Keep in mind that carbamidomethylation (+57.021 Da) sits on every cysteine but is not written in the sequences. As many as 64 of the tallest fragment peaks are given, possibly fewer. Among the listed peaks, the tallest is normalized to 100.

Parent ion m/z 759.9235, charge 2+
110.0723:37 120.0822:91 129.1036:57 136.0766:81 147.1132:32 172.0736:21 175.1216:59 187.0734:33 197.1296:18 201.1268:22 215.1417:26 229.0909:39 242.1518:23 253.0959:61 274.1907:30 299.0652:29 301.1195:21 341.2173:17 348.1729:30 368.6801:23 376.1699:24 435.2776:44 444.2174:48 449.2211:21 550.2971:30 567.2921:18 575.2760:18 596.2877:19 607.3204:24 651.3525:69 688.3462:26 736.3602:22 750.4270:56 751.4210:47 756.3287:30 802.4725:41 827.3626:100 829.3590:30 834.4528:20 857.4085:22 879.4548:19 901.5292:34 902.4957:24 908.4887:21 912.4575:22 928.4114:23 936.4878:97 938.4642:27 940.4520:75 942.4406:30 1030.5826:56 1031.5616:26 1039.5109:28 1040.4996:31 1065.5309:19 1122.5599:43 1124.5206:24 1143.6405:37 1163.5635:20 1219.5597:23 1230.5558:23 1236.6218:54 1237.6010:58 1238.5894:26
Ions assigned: 120.0822 = immonium F, 129.1036 = y1-H2O, 1030.5826 = y9, 802.4725 = y7, 229.0909 = b3, 1143.6405 = y10, 901.5292 = y8, 147.1132 = y1, 201.1268 = y2-NH3
Peptide call: GGNFLEVTEQILAK
Conf.: 85%
Could also be: nothing close
Molecular formula: C68H111N17O22
Calculated mass: 1517.8090 Da
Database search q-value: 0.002
Protein: Vesicle-associated membrane protein 7 (VAMP7, P51809)
Protein positions: 22-35
Species: Homo sapiens
Neutral mass: 1517.832 Da
Cleavage: one end was not made by the enzyme

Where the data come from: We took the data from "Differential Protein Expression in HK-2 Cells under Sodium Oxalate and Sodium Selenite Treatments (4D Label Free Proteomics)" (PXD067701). Material from Homo sapiens was analysed. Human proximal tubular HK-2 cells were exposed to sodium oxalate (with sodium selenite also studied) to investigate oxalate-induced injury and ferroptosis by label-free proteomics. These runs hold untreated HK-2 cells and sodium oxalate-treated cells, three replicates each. Experimental condition: strain: HK-2; material: cells. For digestion, trypsin was used. How were the spectra acquired? On Q Exactive, using HCD.